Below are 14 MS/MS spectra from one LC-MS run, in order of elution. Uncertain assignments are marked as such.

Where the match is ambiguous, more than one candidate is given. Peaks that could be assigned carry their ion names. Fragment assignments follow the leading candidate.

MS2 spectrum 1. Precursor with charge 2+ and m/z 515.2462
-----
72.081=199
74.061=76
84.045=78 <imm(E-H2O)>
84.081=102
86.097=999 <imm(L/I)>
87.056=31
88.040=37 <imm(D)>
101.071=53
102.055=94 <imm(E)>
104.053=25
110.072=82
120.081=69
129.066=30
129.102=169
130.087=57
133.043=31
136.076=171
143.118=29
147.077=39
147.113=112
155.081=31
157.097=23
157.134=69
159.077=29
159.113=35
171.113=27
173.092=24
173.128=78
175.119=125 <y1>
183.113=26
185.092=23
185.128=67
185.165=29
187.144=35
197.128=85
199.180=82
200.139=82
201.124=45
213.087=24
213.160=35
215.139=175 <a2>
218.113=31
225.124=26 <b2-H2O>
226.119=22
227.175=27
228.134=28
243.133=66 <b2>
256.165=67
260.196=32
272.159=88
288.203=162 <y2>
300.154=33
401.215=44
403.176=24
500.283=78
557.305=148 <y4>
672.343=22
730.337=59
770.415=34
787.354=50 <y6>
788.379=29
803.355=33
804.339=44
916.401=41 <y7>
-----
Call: LEDDPD[Carbamidomethyl]LR (55%); LEDD[Carbamidomethyl]PDLR (15%); none of these (30%)
Localization is not certain.

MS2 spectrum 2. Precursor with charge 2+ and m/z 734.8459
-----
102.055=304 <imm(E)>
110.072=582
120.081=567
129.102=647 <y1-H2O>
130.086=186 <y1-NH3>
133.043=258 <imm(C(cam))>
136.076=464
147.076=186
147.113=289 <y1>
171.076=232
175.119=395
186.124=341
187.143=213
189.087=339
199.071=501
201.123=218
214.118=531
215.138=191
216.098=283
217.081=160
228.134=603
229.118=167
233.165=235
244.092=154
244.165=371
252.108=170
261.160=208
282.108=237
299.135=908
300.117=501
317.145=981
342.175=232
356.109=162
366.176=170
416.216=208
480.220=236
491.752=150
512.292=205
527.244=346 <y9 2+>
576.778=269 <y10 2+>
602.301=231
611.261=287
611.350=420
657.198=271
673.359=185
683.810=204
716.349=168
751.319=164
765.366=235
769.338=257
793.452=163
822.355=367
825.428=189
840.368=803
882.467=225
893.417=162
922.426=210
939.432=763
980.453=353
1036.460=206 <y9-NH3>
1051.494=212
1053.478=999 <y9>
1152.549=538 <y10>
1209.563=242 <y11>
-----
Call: AEGGVC[Carbamidomethyl]KEC[Carbamidomethyl]GKGSK as its M+2 isotope (70%); none of these (30%)

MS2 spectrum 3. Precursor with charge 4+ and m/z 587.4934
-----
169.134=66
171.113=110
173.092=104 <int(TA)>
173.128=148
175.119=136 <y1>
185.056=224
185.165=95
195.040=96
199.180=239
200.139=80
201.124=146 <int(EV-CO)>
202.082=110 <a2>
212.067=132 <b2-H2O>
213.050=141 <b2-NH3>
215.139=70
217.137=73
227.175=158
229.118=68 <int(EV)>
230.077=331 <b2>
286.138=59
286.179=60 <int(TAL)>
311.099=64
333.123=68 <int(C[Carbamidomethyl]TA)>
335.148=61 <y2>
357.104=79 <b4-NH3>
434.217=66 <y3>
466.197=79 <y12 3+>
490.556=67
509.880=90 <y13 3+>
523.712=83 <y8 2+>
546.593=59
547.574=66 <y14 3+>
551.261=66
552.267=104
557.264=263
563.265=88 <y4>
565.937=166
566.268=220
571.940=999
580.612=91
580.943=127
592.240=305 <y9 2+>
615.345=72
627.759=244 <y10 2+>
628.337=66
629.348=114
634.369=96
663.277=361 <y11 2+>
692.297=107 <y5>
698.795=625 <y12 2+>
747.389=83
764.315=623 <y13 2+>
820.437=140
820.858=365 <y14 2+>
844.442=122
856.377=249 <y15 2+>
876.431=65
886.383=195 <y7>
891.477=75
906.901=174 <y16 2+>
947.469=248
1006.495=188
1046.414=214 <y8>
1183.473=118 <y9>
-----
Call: DNSGC[Carbamidomethyl]TALMAAAHC[Carbamidomethyl]GHEEVC[Carbamidomethyl]R as its M+1 isotope (99%)
Calculated mass: 2344.9406 Da

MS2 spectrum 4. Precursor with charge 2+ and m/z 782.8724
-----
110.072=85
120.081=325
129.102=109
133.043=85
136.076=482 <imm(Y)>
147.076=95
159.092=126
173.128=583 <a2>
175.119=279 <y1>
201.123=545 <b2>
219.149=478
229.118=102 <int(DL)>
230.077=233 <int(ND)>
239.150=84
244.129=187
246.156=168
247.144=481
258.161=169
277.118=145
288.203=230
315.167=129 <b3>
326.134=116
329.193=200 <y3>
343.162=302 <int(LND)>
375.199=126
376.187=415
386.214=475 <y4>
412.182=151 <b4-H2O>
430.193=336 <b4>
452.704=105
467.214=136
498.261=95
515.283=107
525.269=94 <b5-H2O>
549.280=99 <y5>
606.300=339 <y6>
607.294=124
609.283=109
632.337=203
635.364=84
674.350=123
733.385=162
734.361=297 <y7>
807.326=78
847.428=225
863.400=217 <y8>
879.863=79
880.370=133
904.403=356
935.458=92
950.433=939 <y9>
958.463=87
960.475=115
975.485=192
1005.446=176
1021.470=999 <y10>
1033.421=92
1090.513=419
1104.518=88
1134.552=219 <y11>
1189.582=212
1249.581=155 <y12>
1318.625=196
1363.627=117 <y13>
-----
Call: SLNDLASEQGYGPGR as its M+1 isotope (99%)
Calculated mass: 1562.7325 Da

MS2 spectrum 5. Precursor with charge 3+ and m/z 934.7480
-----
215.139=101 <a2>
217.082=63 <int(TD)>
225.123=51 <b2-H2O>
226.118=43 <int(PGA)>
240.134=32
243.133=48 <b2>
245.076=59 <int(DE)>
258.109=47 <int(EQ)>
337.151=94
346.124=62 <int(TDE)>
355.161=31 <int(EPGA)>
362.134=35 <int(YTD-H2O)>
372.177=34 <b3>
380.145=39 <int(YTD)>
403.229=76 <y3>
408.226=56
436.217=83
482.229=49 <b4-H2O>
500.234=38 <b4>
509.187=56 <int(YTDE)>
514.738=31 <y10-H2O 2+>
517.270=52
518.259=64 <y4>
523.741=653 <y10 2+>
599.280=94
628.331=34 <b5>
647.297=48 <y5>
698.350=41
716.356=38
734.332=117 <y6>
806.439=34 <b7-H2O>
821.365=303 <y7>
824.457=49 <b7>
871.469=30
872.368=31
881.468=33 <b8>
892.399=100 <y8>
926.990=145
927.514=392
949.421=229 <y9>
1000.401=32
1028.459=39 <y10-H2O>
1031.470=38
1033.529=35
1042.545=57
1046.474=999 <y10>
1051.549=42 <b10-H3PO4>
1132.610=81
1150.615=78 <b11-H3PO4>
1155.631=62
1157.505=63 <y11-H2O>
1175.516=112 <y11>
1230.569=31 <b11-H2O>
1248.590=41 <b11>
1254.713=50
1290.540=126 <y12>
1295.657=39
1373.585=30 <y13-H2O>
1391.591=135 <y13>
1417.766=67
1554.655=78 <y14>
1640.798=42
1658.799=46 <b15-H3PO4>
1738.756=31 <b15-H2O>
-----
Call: ELEQKPVGS[Phospho]TVYTDEPGASSEDLDR (90%); ELEQKPVGST[Phospho]VYTDEPGASSEDLDR (10%)
Localization is not certain.
Calculated mass: 2801.2280 Da
Precursor mass error: -2.1 ppm

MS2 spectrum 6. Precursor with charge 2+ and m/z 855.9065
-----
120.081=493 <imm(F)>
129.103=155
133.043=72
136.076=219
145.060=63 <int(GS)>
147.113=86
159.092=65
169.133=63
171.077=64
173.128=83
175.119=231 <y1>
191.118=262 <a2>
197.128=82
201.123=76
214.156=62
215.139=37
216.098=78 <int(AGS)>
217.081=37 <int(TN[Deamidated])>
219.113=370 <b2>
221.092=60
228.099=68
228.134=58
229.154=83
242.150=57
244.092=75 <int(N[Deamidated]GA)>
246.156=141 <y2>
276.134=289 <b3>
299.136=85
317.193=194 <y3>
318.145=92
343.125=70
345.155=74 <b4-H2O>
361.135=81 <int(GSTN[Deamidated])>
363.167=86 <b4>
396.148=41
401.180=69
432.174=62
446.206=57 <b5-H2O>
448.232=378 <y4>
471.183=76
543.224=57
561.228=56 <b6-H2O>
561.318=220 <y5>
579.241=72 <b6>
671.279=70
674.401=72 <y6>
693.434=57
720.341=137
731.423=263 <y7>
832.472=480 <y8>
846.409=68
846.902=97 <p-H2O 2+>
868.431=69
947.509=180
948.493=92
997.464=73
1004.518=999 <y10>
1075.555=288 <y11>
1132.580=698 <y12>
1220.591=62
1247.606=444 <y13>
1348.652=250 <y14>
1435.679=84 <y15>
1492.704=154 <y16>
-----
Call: FAGSTN[Deamidated]GAGDTGLIMAAR (99%)
Calculated mass: 1709.8043 Da
Precursor mass error: -3.4 ppm

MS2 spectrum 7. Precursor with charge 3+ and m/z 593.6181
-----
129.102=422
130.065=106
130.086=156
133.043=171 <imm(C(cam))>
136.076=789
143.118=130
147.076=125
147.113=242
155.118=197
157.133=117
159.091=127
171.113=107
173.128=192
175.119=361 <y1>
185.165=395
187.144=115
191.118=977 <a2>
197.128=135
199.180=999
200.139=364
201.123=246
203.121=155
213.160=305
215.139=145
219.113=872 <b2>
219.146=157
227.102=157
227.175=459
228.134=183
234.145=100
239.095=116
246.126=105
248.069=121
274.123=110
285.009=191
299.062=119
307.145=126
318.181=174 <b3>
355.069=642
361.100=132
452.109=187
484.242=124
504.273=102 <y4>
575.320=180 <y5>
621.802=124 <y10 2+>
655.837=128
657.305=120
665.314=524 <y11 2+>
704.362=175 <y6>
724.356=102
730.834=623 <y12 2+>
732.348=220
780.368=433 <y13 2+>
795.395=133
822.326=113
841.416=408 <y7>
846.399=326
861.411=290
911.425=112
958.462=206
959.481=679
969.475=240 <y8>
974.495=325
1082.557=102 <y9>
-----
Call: AFVMSC[Carbamidomethyl]LQHEAETVR as its M+1 isotope (99%)
Calculated mass: 1776.8287 Da

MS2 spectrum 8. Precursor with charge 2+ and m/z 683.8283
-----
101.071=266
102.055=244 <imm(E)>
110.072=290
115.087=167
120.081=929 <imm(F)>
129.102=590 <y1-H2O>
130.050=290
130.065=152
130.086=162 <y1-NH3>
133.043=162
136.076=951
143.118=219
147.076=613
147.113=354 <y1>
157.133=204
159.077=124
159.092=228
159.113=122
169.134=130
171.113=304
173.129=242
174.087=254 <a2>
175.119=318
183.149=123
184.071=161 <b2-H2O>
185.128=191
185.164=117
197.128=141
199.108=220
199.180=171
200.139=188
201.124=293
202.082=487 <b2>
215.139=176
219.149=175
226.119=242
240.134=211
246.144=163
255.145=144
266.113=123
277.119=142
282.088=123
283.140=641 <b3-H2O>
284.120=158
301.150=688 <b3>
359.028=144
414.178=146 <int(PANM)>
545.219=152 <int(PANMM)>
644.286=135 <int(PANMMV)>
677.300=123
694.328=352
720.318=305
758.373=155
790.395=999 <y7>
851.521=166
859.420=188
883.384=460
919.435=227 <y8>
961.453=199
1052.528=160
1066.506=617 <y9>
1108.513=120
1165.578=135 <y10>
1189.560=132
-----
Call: NSVFEPANMMVK (90%)
Calculated mass: 1365.6421 Da
Precursor mass error: -0.0 ppm

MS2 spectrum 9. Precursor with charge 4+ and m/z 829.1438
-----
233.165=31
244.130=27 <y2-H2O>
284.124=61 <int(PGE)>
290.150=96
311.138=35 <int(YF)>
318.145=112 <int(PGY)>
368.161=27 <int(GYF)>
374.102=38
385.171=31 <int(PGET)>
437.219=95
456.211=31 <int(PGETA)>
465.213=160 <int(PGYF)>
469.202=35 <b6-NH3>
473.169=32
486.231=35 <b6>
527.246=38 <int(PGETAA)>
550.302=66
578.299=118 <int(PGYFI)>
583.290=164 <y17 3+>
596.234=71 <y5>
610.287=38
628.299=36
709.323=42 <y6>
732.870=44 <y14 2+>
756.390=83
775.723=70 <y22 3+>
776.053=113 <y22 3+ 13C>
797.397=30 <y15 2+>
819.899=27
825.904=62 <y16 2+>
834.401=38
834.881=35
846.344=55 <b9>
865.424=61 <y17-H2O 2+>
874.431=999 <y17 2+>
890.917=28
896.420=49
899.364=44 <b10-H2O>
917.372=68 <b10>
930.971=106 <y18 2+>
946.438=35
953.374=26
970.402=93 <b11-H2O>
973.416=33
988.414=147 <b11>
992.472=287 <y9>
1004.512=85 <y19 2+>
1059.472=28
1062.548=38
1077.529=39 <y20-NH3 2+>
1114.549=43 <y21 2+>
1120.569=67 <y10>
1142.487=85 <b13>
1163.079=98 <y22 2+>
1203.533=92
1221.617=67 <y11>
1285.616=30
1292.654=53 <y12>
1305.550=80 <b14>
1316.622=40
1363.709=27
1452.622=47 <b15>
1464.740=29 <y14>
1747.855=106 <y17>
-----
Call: SAGNGVC[Carbamidomethyl]AEAAPGYFIPGETAATKPSVISC[Carbamidomethyl]SDK as its M+1 isotope (99%)
Calculated mass: 3311.5438 Da

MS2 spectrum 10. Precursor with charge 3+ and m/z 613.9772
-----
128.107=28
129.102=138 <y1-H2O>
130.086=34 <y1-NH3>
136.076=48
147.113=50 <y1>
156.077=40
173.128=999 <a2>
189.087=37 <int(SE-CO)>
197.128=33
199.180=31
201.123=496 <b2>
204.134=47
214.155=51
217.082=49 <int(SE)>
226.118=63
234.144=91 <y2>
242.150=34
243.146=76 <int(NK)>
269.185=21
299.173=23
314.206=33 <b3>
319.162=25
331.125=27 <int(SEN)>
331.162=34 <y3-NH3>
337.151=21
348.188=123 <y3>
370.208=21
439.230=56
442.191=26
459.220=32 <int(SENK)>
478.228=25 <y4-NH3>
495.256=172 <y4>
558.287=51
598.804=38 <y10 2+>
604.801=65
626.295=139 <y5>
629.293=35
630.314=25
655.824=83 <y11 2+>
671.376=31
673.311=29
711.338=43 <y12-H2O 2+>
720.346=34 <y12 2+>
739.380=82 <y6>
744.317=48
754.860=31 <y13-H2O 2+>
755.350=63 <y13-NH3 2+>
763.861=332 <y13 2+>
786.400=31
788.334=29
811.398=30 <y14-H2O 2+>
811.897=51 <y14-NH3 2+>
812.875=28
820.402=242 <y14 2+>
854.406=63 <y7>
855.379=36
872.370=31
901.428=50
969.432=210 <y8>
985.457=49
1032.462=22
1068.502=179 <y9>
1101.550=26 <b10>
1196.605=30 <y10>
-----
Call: SLISENKVDDLMFNSK (99%)
Calculated mass: 1838.9084 Da
Precursor mass error: +0.7 ppm

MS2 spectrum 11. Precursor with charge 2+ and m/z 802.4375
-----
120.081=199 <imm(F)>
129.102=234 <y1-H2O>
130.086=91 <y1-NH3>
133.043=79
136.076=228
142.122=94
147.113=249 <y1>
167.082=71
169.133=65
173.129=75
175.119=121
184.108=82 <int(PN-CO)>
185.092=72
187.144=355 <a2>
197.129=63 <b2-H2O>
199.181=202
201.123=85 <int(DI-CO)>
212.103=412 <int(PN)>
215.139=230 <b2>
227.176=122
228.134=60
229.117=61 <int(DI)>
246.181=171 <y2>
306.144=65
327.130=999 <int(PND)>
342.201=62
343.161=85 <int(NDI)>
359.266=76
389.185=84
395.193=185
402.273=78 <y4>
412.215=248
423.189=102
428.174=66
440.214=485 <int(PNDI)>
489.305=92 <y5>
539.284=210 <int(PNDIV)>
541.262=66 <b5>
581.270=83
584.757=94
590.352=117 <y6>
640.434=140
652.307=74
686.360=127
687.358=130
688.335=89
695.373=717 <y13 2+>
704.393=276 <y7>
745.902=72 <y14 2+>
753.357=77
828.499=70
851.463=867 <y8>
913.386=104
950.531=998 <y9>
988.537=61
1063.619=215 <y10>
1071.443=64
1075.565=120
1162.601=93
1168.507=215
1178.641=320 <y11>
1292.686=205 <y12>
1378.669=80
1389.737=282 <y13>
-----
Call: ITPNDIVFNTSGVVK (99%)
Calculated mass: 1602.8617 Da
Precursor mass error: -0.8 ppm

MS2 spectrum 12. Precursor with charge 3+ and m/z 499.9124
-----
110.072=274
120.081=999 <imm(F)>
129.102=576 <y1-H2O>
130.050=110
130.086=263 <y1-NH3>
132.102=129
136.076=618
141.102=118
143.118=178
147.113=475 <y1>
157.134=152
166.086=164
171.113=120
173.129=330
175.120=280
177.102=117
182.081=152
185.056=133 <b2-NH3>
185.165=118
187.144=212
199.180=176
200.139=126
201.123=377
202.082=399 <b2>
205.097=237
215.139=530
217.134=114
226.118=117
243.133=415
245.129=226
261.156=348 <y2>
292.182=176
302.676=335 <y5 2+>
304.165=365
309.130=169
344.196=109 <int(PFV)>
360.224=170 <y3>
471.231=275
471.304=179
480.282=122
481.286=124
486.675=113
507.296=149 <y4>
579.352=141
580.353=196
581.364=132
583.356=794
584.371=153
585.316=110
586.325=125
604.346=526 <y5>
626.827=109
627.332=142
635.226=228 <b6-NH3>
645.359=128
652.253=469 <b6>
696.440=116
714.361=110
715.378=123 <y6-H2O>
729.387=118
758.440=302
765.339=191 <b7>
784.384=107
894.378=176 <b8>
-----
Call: SNIEADLEPFVNK and a sodium ion in place of a proton (+21.982 Da), position not fixed by the fragments (90%)

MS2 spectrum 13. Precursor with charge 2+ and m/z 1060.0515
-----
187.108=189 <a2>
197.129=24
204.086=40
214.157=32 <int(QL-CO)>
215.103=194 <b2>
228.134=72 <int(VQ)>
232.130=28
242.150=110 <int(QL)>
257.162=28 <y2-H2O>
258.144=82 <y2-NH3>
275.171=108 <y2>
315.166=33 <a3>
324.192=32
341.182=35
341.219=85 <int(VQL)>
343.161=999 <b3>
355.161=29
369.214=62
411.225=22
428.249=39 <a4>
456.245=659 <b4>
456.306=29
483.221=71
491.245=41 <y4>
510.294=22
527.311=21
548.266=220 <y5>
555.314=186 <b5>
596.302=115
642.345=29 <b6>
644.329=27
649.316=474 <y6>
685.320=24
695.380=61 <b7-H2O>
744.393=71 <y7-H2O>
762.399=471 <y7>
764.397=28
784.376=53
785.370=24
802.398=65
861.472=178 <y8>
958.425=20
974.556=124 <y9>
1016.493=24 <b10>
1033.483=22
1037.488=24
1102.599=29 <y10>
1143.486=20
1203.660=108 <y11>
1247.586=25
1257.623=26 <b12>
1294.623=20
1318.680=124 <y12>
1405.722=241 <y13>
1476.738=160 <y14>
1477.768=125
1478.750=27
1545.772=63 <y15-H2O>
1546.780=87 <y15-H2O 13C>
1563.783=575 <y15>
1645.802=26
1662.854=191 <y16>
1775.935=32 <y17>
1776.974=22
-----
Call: DVQLVSASDTQLVITGTDQK as its M+1 isotope (99%)
Calculated mass: 2117.0852 Da

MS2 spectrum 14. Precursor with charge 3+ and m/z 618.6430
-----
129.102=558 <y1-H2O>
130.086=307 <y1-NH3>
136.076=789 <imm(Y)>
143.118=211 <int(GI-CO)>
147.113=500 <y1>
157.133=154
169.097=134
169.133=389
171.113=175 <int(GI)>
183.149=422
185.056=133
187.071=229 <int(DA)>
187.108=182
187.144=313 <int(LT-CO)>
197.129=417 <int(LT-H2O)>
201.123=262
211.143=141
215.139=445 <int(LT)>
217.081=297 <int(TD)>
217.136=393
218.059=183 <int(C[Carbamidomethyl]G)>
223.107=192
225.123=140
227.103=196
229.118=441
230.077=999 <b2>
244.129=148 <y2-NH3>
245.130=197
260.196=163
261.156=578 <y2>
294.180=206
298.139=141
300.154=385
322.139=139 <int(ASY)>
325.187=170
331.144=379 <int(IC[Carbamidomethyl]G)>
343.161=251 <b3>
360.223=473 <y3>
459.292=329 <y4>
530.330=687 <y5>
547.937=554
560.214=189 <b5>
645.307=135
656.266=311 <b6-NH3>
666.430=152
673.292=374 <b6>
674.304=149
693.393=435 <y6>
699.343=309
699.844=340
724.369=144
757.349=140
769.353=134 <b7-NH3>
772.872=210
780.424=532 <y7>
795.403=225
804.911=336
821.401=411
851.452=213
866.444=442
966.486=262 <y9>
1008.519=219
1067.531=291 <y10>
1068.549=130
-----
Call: DNIC[Carbamidomethyl]GILTDASYAVVNK as its M+1 isotope (99%)
Calculated mass: 1851.9037 Da

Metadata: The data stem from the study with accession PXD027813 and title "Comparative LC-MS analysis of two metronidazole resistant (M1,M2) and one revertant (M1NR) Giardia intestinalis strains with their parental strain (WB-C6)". The sample material stems from Giardia lamblia ATCC 50803. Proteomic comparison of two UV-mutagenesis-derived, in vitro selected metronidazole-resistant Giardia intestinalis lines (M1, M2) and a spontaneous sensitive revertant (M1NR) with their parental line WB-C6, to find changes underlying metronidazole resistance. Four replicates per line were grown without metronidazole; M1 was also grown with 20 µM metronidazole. Sample details: material: trophozoite cells; medium: TYI-S-33; strain: WB-C6; genotype: parental, metronidazole sensitive. Peptides were generated by digestion with trypsin. Instrument = Q Exactive Plus; fragmentation = HCD.